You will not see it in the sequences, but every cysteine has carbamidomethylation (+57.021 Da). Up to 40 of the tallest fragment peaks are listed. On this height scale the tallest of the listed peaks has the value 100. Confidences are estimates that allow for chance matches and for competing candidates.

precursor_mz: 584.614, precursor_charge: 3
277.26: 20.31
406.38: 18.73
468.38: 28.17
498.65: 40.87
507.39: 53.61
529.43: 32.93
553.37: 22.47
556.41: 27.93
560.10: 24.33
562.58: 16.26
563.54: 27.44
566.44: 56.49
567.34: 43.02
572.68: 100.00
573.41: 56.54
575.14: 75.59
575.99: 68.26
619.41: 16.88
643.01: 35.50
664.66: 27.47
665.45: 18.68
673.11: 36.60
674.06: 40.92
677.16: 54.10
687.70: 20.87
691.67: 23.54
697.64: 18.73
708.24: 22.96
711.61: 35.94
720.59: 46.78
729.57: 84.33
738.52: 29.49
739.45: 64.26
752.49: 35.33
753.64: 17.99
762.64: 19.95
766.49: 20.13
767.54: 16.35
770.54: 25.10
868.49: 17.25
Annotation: 739.45 is b6 | 507.39 is y9++ | 674.06 is y12++ | 643.01 is b11++ | 752.49 is y7 | 529.43 is b9++ | 738.52 is y13++ | 468.38 is y4 | 553.37 is b4 | 277.26 is b2 | 406.38 is b3 | 753.64 is y7 isotope | 868.49 is b7-H2O
Candidates: {"YLEFGEFNGNLYGTK": "90%"}
Matched intensity: 29%
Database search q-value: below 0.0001
Precursor neutral mass: 1750.820 Da

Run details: In terms of species, the sample is from Magallana gigas. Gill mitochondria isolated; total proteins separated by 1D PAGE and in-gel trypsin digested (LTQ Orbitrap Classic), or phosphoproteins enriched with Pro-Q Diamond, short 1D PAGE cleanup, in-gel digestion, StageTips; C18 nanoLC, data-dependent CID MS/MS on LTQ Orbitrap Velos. Sample details: material: gill mitochondria; extract: phosphoprotein-enriched mitochondrial proteins. Peptides were generated by digestion with trypsin. Fragments were measured at unit resolution, so match them within 0.5 m/z.